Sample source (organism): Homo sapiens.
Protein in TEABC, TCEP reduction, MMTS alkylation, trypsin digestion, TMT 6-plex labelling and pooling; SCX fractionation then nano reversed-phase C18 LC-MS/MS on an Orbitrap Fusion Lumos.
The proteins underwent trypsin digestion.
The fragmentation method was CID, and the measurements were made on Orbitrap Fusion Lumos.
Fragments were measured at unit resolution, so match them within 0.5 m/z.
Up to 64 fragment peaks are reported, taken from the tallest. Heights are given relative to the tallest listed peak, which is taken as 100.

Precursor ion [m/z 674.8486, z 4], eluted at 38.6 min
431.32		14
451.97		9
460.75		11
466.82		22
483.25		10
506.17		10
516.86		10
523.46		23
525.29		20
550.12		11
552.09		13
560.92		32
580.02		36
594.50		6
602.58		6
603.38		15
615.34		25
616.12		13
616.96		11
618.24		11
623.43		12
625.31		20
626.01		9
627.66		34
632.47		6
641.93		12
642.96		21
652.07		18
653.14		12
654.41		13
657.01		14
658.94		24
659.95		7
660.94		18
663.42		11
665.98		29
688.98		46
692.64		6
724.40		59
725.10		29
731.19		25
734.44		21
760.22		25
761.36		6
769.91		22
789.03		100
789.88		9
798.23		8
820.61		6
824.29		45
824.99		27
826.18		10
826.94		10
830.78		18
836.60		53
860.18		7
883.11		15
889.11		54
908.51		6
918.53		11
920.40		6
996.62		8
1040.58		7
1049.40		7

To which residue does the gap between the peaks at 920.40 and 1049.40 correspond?
Observed 129.00, residue mass 129.04, matched to glutamate (E).

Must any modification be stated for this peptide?
Yep: acetylation on the N-terminus, oxidation on M1, a TMT 6/10/11-plex tag on K6, oxidation on M11 and a TMT 6/10/11-plex tag on K20.

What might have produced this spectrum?
1. [+42.0106]-M[+15.9949]DNSGK[+229.1629]EAEAM[+15.9949]ALLAEAERK[+229.1629] [0.99]

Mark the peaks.
460.75: b6²⁺, 506.17: b4, 523.46: y7²⁺, 525.29: b7²⁺, 560.92: b8²⁺, 580.02: y8²⁺, 625.31: b9²⁺, 660.94: b10²⁺, 688.98: y10²⁺, 724.40: y11²⁺, 734.44: b11²⁺, 769.91: b12²⁺, 789.03: y12²⁺, 824.29: y13²⁺, 836.60: y19³⁺, 883.11: b14²⁺, 889.11: y14²⁺, 918.53: b15²⁺, 920.40: b6, 1049.40: b7

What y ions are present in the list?
y7, y8, y10, y11, y12, y13, y14 and y19.

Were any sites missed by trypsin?
missed=2; after K6 and R19.

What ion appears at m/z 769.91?
What appears at m/z 769.91 is b12²⁺, namely the first 12 residues (MDNSGKEAEAMA), charge 2+.

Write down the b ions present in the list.
b4, b6, b7, b8, b9, b10, b11, b12, b14 and b15.